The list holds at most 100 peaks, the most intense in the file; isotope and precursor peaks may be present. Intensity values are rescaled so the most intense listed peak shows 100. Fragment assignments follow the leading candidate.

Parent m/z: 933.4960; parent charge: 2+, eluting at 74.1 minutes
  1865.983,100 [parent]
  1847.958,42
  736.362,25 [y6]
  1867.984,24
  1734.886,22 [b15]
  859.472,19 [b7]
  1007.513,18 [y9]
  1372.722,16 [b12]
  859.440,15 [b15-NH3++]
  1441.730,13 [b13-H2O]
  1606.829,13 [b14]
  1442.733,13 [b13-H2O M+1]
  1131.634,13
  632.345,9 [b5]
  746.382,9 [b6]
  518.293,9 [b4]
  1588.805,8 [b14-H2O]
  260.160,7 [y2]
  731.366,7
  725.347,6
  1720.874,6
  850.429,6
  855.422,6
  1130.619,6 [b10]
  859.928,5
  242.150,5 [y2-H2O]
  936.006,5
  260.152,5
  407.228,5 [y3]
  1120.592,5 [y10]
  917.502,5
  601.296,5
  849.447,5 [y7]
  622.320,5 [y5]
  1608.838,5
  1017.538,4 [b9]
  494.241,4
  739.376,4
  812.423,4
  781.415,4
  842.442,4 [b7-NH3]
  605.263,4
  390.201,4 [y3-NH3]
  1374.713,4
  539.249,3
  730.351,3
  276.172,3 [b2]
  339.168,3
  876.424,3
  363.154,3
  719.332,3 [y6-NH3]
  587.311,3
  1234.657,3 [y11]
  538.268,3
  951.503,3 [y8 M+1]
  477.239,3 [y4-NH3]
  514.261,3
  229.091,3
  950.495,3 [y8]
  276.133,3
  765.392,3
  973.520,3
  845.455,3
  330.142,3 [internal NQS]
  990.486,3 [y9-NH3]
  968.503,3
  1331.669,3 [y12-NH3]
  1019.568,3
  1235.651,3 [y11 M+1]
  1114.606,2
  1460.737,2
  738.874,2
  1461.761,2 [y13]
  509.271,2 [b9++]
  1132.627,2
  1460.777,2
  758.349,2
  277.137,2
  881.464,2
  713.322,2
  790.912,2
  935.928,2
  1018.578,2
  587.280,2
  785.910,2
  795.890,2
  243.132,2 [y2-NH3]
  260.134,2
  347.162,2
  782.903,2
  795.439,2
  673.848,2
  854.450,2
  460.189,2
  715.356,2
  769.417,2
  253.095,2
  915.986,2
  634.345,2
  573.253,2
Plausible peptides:
  FKEINNLGTINQSFQL (0.99)
PTMs: none | Formula: C84H132N22O26 | Theoretical neutral mass: 1864.9683 Da | Share of listed intensity explained: 58% | Backbone bonds with an ion: 14 of 15 | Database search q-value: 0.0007 | Precursor neutral mass: 1864.977 Da | Cleavage: one end was not made by the enzyme | Residues whose order the peaks leave open: F1-K2

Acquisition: The sample material stems from Flavobacterium johnsoniae. Sample details: medium: CYE medium. Cleavage enzyme: trypsin. Measurements were performed with timsTOF Pro as the instrument.